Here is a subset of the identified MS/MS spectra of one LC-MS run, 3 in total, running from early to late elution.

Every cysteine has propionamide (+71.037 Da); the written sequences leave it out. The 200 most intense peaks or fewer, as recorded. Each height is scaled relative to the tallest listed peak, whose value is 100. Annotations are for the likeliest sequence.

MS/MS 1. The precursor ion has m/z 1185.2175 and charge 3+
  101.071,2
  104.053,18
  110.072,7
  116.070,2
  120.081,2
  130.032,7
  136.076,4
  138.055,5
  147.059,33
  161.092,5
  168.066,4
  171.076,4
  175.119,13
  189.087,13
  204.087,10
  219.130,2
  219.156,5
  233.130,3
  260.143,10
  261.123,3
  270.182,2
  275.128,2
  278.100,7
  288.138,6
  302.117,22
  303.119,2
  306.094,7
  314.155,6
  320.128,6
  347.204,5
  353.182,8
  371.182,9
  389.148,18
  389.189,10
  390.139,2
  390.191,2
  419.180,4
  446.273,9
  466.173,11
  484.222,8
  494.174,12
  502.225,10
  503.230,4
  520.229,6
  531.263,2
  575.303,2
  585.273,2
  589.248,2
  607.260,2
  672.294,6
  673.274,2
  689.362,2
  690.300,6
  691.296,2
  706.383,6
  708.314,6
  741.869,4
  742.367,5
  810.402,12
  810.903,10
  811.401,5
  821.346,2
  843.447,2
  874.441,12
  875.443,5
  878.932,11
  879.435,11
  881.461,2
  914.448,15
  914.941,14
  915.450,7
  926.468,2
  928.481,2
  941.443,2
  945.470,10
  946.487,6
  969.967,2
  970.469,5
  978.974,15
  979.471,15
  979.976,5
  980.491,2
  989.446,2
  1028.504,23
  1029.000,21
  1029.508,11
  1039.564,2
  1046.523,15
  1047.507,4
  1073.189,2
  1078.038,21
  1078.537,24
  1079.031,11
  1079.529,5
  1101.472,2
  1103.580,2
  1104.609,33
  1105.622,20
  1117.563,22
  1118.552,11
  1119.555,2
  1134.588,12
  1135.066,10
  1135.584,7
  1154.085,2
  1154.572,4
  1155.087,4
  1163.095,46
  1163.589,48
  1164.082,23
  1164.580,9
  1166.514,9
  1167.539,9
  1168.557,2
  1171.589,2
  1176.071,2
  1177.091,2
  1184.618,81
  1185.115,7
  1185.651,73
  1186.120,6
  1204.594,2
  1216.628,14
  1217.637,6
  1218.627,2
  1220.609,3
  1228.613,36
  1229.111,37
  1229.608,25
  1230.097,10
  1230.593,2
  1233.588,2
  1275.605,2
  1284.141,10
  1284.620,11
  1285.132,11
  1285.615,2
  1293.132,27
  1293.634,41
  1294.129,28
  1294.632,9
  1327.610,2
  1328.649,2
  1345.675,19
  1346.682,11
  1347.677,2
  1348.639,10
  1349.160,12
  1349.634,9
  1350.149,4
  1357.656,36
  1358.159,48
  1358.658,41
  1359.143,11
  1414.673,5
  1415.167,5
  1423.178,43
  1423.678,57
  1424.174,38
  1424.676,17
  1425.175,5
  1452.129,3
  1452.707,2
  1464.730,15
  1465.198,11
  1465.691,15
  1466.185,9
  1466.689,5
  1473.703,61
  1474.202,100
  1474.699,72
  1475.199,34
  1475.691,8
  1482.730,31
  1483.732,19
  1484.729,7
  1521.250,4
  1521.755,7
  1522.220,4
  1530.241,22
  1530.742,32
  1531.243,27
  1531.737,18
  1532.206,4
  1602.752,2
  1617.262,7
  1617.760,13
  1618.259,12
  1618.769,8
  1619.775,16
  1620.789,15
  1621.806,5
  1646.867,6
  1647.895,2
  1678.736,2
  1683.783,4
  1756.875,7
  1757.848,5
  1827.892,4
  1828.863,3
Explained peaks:
* 175.119 = y1 +R
* 347.204 = y3 +AT
* 446.273 = y4 +V
* 689.362 = y6 +NE
* 874.441 = y8 +GQ
* 945.470 = y9 +A
* 1046.523 = y10 +T
* 1117.563 = y11 +A
* 1216.628 = y12 +V
* 1345.675 = y13 +E
* 1482.730 = y14 +H
* 741.869 = y14^2
* 1619.775 = y15 +H
* 810.402 = y15^2
* 878.932 = y16^2 +H
* 1827.892 = y17 +A
* 914.448 = y17^2
* 978.974 = y18^2 +E
* 1028.504 = y19^2 +V
* 1078.038 = y20^2 +V
* 1134.588 = y21^2 +L
* 1163.095 = y22^2 +G
* 1228.613 = y23^2 +M
* 1293.132 = y24^2 +E
* 1357.656 = y25^2 +E
* 1423.178 = y26^2 +M
* 1473.703 = y27^2 +T
* 1530.241 = y28^2 +L
* 1617.262 = y29^2 +C
* 189.087 = b2 +ST
* 320.128 = b3 +M
* 494.174 = b4 +C
* 607.260 = b5 +L
* 708.314 = b6 +T
* 1328.649 = y13-NH3
* 1464.730 = y14-H2O
* 1602.752 = y15-NH3
* 969.967 = y18-H2O^2
* 970.469 = y18-NH3^2
* 1154.085 = y22-H2O^2
* 1154.572 = y22-NH3^2
* 1284.141 = y24-H2O^2
* 1284.620 = y24-NH3^2
* 1348.639 = y25-H2O^2
* 1414.673 = y26-NH3^2
* 1465.198 = y27-NH3^2
* 1521.250 = y28-H2O^2
* 171.076 = b2-H2O
* 302.117 = b3-H2O
* 589.248 = b5-H2O
* 690.300 = b6-H2O
* 821.346 = b7-H2O
* 161.092 = a2
* 260.143 = internal-CL-CO
* 270.182 = internal-GLV
* 275.128 = internal-HH
* 278.100 = internal-MC-CO
* 288.138 = internal-CL
* 306.094 = internal-MC
* 389.189 = internal-CLT
* 419.180 = internal-MCL
* 520.229 = internal-TMCL
* 101.071 = immonium Q
* 104.053 = immonium M
* 110.072 = immonium H
* 303.119 = b3-H2O isotope
* 390.191 = internal-CLT isotope
* 742.367 = y14^2 isotope
* 810.903 = y15^2 isotope
* 811.401 = y15^2 2nd isotope
* 875.443 = y8 isotope
* 879.435 = y16^2 isotope
* 979.471 = y18^2 isotope
* 979.976 = y18^2 2nd isotope
* 1029.000 = y19^2 isotope
* 1029.508 = y19^2 2nd isotope
* 1078.537 = y20^2 isotope
* 1079.031 = y20^2 2nd isotope
* 1079.529 = y20^2 3rd isotope
* 1163.589 = y22^2 isotope
* 1164.082 = y22^2 2nd isotope
* 1164.580 = y22^2 3rd isotope
* 1217.637 = y12 isotope
* 1229.111 = y23^2 isotope
* 1229.608 = y23^2 2nd isotope
* 1285.132 = y24-NH3^2 isotope
* 1293.634 = y24^2 isotope
* 1294.129 = y24^2 2nd isotope
* 1294.632 = y24^2 3rd isotope
* 1346.682 = y13 isotope
* 1347.677 = y13 2nd isotope
* 1358.159 = y25^2 isotope
* 1358.658 = y25^2 2nd isotope
* 1415.167 = y26-NH3^2 isotope
* 1423.678 = y26^2 isotope
* 1424.174 = y26^2 2nd isotope
* 1424.676 = y26^2 3rd isotope
* 1465.691 = y27-NH3^2 isotope
* 1466.185 = y27-NH3^2 2nd isotope
* 1466.689 = y27-NH3^2 3rd isotope
* 1474.202 = y27^2 isotope
* 1474.699 = y27^2 2nd isotope
* 1475.199 = y27^2 3rd isotope
* 1483.732 = y14 isotope
* 1484.729 = y14 2nd isotope
* 1521.755 = y28-H2O^2 isotope
* 1530.742 = y28^2 isotope
* 1531.243 = y28^2 2nd isotope
* 1531.737 = y28^2 3rd isotope
* 1617.760 = y29^2 isotope
* 1618.259 = y29^2 2nd isotope
* 1618.769 = y29^2 3rd isotope
* 1620.789 = y15 isotope
* 1621.806 = y15 2nd isotope
Putative peptide: STMCLTMEEMGLVVEAHHHEVATAGQNEVATR as its M+1 isotope
Estimated probability: 99%
Calculated monoisotopic mass: 3551.6265 Da

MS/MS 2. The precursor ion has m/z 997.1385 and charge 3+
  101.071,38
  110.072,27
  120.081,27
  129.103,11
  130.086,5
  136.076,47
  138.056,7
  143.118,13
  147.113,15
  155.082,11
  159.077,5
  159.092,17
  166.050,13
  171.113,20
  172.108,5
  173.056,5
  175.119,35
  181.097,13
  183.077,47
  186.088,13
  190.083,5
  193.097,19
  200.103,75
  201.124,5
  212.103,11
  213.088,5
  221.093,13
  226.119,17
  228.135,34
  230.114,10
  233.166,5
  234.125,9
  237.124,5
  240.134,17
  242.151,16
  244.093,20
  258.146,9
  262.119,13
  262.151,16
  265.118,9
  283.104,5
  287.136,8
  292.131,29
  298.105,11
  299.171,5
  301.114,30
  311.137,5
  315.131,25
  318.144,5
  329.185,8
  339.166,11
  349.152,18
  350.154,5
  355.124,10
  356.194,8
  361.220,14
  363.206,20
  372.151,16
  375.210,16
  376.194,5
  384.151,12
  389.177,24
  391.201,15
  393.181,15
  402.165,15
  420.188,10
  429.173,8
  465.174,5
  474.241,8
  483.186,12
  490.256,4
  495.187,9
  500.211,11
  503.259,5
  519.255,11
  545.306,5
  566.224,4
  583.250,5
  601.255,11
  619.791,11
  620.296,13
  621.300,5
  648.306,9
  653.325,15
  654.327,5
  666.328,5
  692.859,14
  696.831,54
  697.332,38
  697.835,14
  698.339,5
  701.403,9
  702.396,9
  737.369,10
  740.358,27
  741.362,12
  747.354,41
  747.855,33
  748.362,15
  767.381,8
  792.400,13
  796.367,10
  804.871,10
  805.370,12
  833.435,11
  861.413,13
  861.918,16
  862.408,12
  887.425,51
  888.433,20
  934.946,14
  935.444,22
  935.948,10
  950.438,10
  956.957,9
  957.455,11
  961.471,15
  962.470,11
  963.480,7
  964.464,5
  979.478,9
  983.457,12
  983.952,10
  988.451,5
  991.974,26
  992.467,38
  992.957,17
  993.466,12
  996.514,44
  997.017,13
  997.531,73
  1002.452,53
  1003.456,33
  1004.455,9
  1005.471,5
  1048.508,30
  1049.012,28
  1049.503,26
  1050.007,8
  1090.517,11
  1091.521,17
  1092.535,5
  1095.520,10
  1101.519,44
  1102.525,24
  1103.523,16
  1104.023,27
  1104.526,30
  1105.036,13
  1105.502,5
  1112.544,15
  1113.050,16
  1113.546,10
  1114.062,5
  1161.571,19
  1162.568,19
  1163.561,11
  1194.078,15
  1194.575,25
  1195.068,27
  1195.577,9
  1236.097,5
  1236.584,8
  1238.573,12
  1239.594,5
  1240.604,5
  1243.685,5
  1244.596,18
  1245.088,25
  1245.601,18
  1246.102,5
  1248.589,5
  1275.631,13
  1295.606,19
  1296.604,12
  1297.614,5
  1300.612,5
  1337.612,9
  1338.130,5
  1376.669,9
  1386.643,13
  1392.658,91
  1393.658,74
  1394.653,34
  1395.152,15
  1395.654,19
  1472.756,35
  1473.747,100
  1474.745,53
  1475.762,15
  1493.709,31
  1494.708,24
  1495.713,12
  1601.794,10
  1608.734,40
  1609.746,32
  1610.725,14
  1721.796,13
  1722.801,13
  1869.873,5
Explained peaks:
* 175.119 = y1 +R
* 262.151 = y2 +S
* 361.220 = y3 +V
* 490.256 = y4 +E
* 653.325 = y5 +Y
* 740.358 = y6 +S
* 887.425 = y7 +F
* 1002.452 = y8 +D
* 1101.519 = y9 +V
* 1238.573 = y10 +H
* 619.791 = y10^2
* 1295.606 = y11 +G
* 648.306 = y11^2
* 1392.658 = y12 +P
* 696.831 = y12^2
* 1493.709 = y13 +T
* 747.354 = y13^2
* 1608.734 = y14 +D
* 804.871 = y14^2
* 1721.796 = y15 +I
* 861.413 = y15^2
* 934.946 = y16^2 +F
* 991.974 = y17^2 +N
* 1048.508 = y18^2 +L
* 1112.544 = y19^2 +Q
* 1194.078 = y20^2 +Y
* 1244.596 = y21^2 +T
* 200.103 = b2 +AQ
* 315.131 = b3 +D
* 372.151 = b4 +G
* 500.211 = b5 +Q
* 601.255 = b6 +T
* 1005.471 = b9 +YQL
* 237.124 = y4-NH3^2
* 983.457 = y17-NH3^2
* 1104.023 = y19-NH3^2
* 183.077 = b2-NH3
* 298.105 = b3-NH3
* 355.124 = b4-NH3
* 483.186 = b5-NH3
* 583.250 = b6-H2O
* 172.108 = a2
* 287.136 = a3
* 155.082 = internal-PG
* 173.056 = internal-DG
* 186.088 = internal-GQ
* 212.103 = internal-QT-H2O
* 228.135 = internal-LN
* 230.114 = internal-QT
* 234.125 = internal-NF-CO
* 242.151 = internal-QL
* 244.093 = internal-QD
* 262.119 = internal-NF
* 265.118 = internal-TY
* 292.131 = internal-YQ
* 301.114 = internal-QDG
* 356.194 = internal-QLN
* 393.181 = internal-QTY
* 402.165 = internal-DGQT
* 429.173 = internal-QDGQ
* 503.259 = internal-QLNF
* 519.255 = internal-YQLN
* 101.071 = immonium Q
* 110.072 = immonium H
* 120.081 = immonium F
* 136.076 = immonium Y
* 620.296 = y10^2 isotope
* 654.327 = y5 isotope
* 697.332 = y12^2 isotope
* 697.835 = y12^2 2nd isotope
* 698.339 = y12^2 3rd isotope
* 741.362 = y6 isotope
* 747.855 = y13^2 isotope
* 748.362 = y13^2 2nd isotope
* 805.370 = y14^2 isotope
* 861.918 = y15^2 isotope
* 888.433 = y7 isotope
* 935.444 = y16^2 isotope
* 935.948 = y16^2 2nd isotope
* 983.952 = y17-NH3^2 isotope
* 992.467 = y17^2 isotope
* 1003.456 = y8 isotope
* 1004.455 = y8 2nd isotope
* 1049.012 = y18^2 isotope
* 1102.525 = y9 isotope
* 1103.523 = y9 2nd isotope
* 1104.526 = y19-NH3^2 isotope
* 1105.036 = y19-NH3^2 2nd isotope
* 1113.050 = y19^2 isotope
* 1113.546 = y19^2 2nd isotope
* 1194.575 = y20^2 isotope
* 1195.068 = y20^2 2nd isotope
* 1195.577 = y20^2 3rd isotope
* 1245.088 = y21^2 isotope
* 1296.604 = y11 isotope
* 1297.614 = y11 2nd isotope
* 1393.658 = y12 isotope
* 1394.653 = y12 2nd isotope
* 1395.654 = y12 3rd isotope
* 1494.708 = y13 isotope
* 1495.713 = y13 2nd isotope
* 1609.746 = y14 isotope
* 1722.801 = y15 isotope
Putative peptide: AQDGQTYQLNFIDTPGHVDFSYEVSR as its M+2 isotope
Estimated probability: 99%
Calculated monoisotopic mass: 2986.3733 Da

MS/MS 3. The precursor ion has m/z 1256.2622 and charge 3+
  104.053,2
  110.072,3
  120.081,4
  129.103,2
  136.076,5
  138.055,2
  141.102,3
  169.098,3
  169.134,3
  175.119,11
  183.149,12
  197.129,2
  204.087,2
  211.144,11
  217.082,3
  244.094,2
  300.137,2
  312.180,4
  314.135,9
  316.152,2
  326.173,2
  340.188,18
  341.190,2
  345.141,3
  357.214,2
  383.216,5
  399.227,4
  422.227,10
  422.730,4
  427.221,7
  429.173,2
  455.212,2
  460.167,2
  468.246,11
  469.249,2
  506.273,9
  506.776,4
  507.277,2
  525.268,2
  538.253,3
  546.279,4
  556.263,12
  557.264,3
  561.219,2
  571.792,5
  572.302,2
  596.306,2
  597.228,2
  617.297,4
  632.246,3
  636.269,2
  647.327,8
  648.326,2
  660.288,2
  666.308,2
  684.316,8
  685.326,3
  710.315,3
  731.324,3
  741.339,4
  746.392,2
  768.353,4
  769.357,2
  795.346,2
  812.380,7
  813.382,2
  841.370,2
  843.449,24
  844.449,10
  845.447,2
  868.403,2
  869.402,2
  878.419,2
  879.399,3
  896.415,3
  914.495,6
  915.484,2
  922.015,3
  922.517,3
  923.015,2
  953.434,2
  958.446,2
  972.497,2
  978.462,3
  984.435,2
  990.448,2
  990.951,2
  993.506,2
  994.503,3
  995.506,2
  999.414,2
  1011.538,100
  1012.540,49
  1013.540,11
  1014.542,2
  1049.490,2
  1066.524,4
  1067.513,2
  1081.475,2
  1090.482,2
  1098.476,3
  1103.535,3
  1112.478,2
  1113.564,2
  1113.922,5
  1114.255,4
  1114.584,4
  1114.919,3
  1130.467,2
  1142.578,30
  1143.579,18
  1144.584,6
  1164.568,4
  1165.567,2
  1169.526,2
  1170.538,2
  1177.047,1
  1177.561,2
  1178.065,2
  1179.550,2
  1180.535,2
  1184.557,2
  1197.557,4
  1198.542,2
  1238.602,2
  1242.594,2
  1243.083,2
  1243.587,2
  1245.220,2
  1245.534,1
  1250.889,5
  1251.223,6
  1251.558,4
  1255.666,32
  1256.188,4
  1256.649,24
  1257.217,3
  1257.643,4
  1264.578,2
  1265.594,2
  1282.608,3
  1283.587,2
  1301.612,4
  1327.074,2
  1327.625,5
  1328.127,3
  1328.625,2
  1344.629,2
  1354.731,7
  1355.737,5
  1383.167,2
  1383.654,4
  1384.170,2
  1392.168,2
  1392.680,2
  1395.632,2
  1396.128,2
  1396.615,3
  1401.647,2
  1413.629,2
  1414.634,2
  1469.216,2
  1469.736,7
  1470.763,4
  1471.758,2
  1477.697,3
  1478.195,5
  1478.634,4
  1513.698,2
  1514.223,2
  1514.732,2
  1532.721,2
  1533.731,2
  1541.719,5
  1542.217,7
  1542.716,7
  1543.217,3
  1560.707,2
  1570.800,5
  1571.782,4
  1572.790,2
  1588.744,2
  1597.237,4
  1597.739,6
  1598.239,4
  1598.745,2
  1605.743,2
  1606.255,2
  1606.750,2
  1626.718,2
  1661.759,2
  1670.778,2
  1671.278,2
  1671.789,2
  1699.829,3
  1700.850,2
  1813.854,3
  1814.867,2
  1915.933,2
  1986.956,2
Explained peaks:
* 175.119 = y1 +R
* 312.180 = y2 +H
* 383.216 = y3 +A
* 546.279 = y4 +Y
* 647.327 = y5 +T
* 746.392 = y6 +V
* 843.449 = y7 +P
* 422.227 = y7^2
* 914.495 = y8 +A
* 1011.538 = y9 +P
* 506.273 = y9^2
* 1142.578 = y10 +M
* 571.792 = y10^2
* 1354.731 = y12 +VL
* 1469.736 = y13 +D
* 1570.800 = y14 +T
* 1699.829 = y15 +E
* 993.506 = y18^2 +ATN
* 1103.535 = y20^2 +GY
* 1242.594 = y22^2 +MF
* 1327.625 = y24^2 +GL
* 1477.697 = y27^2 +GDQ
* 1541.719 = y29^2 +GA
* 1605.743 = y30^2 +Q
* 217.082 = b2 +TD
* 314.135 = b3 +P
* 427.221 = b4 +L
* 556.263 = b5 +E
* 684.316 = b6 +Q
* 741.339 = b7 +G
* 812.380 = b8 +A
* 984.435 = b10 +GD
* 1112.478 = b11 +Q
* 1169.526 = b12 +G
* 1282.608 = b13 +L
* 1413.629 = b14 +M
* 1560.707 = b15 +F
* 994.503 = y9-NH3
* 1066.524 = y19-NH3^2
* 1383.167 = y25-NH3^2
* 1532.721 = y29-H2O^2
* 1597.237 = y30-NH3^2
* 1661.759 = y31-NH3^2
* 538.253 = b5-H2O
* 666.308 = b6-H2O
* 795.346 = b8-NH3
* 1264.578 = b13-H2O
* 1395.632 = b14-H2O
* 399.227 = a4
* 141.102 = internal-PA-CO
* 169.098 = internal-PA
* 169.134 = internal-PV-CO
* 183.149 = internal-PL-CO
* 197.129 = internal-PV
* 211.144 = internal-PL
* 244.094 = internal-DQ
* 300.137 = internal-MPA
* 316.152 = internal-TDV
* 326.173 = internal-DPL
* 340.188 = internal-PLE
* 345.141 = internal-TNE
* 455.212 = internal-DPLE
* 460.167 = internal-NETD
* 468.246 = internal-PLEQ
* 525.268 = internal-PLEQG
* 596.306 = internal-PLEQGA
* 104.053 = immonium M
* 110.072 = immonium H
* 120.081 = immonium F
* 136.076 = immonium Y
* 341.190 = internal-PLE isotope
* 422.730 = y7^2 isotope
* 469.249 = internal-PLEQ isotope
* 506.776 = y9^2 isotope
* 507.277 = y9^2 2nd isotope
* 557.264 = b5 isotope
* 648.326 = y5 isotope
* 685.326 = b6 isotope
* 813.382 = b8 isotope
* 844.449 = y7 isotope
* 845.447 = y7 2nd isotope
* 995.506 = y9-NH3 isotope
* 1012.540 = y9 isotope
* 1013.540 = y9 2nd isotope
* 1014.542 = y9 3rd isotope
* 1143.579 = y10 isotope
* 1144.584 = y10 2nd isotope
* 1170.538 = b12 isotope
* 1328.127 = y24^2 isotope
* 1328.625 = y24^2 2nd isotope
* 1355.737 = y12 isotope
* 1414.634 = b14 isotope
* 1478.195 = y27^2 isotope
* 1542.217 = y29^2 isotope
* 1542.716 = y29^2 2nd isotope
* 1543.217 = y29^2 3rd isotope
* 1597.739 = y30-NH3^2 isotope
* 1598.239 = y30-NH3^2 2nd isotope
* 1598.745 = y30-NH3^2 3rd isotope
* 1606.255 = y30^2 isotope
* 1606.750 = y30^2 2nd isotope
Putative peptide: TDPLEQGAGDQGLMFGYATNETDVLMPAPVTYAHR as its M+1 isotope
Estimated probability: 99%
Calculated monoisotopic mass: 3764.7451 Da

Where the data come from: Protein cleavage by trypsin. Instrument | Q Exactive.